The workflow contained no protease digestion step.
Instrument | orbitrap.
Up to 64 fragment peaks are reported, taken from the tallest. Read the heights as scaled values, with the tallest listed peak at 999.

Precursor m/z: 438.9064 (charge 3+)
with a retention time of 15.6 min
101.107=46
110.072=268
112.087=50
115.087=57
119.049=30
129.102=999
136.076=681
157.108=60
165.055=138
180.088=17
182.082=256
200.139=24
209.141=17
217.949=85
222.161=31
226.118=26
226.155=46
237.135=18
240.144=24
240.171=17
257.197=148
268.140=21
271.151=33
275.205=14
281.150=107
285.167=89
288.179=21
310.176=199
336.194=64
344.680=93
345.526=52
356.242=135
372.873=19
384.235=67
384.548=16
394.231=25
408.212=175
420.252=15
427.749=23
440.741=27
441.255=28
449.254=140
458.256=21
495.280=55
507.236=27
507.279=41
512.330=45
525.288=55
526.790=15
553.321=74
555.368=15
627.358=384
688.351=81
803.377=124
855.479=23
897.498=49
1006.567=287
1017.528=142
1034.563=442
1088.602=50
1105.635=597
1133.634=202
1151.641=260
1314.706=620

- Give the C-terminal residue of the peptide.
  Tyrosine, symbol Y.

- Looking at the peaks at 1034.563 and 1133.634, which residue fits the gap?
  The spacing of 99.071 matches valine (V), whose residue mass is 99.068.

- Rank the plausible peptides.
  RQVKDNRHVY [very strong]

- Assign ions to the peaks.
  y1+: 182.082
y2+: 281.150
y5+: 688.351
y5++: 344.680
y6+: 803.377
b2+: 285.167
b3+: 384.235
b4+: 512.330
b5+: 627.358
b7+: 897.498
b7++: 449.254
b8+: 1034.563
b9+: 1133.634
b2-NH3+: 268.140
b7-NH3++: 440.741
b8-NH3+: 1017.528
a3+: 356.242
a8+: 1006.567
a9+: 1105.635
prec+: 1314.706
internal HV-CO: 209.141
internal HV: 237.135
internal NR: 271.151
internal NRH: 408.212
internal NRHV: 507.279
imm(K): 101.107
imm(H): 110.072
imm(R-NH3): 112.087
imm(Y): 136.076

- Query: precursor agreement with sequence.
  The deviation from the calculated m/z of 438.9057 is +1.6 ppm.

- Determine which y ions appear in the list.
  y1, y2, y5 and y6.

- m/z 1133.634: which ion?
  Ion b9+ is the peak at m/z 1133.634: the first 9 residues (RQVKDNRHV), charge 1+.